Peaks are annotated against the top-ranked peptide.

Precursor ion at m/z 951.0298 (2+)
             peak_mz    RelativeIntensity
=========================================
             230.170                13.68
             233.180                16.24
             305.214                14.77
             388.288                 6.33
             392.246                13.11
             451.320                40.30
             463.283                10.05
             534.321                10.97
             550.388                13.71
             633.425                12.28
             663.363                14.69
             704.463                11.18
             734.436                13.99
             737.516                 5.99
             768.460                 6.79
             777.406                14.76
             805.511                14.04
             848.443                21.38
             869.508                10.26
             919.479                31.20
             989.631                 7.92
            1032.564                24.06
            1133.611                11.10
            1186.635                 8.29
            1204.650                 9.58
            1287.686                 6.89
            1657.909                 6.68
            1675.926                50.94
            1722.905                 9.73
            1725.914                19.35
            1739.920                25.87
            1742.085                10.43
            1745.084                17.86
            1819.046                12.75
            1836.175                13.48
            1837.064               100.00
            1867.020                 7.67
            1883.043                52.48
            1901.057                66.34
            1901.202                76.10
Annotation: y1 +K[TMTpro] = 451.320; y2 +V = 550.388; y4 +AM[Oxidation] = 768.460; y5 +T = 869.508; b1 +[TMTpro]-S = 392.246; b2 +A = 463.283; b3 +A = 534.321; b4 +E = 663.363; b5 +N = 777.406; b6 +A = 848.443; b7 +A = 919.479; b8 +L = 1032.564; b9 +T = 1133.611; b10 +A = 1204.650; y3-CH4SO = 633.425; y4-CH4SO = 704.463; y5-CH4SO = 805.511; y7-CH4SO = 989.631; b10-H2O = 1186.635; b11-CH4SO = 1287.686; precursor = 1901.057; whole tag = 305.214
Best match: [TMTpro]-SAAENAALTAM[Oxidation]VK[TMTpro] (0.90)
Mods: a TMTpro tag on the N-terminus, oxidation on M11 and a TMTpro tag on K13 | Molecular formula: C69[13C]14H143N17[15N]4O26S | Intensity explained: 45% | Protein: Mannose-binding protein-like (LOC112540368, A0A9F5IUA9) | Position in protein: 79-91 | Organism: Python bivittatus | Precursor neutral mass: 1900.045 Da | Stretches of unproven order: none

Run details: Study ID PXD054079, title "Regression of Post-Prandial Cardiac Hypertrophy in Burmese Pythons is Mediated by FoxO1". The sample comes from Python bivittatus. Sample conditions: material: heart ventricle tissue; mixed: pooled feeding timepoints (TMT multiplex). Digestion: trypsin. Run on Q Exactive HF-X. Charge deconvolution was applied to those fragments whose charge was readable.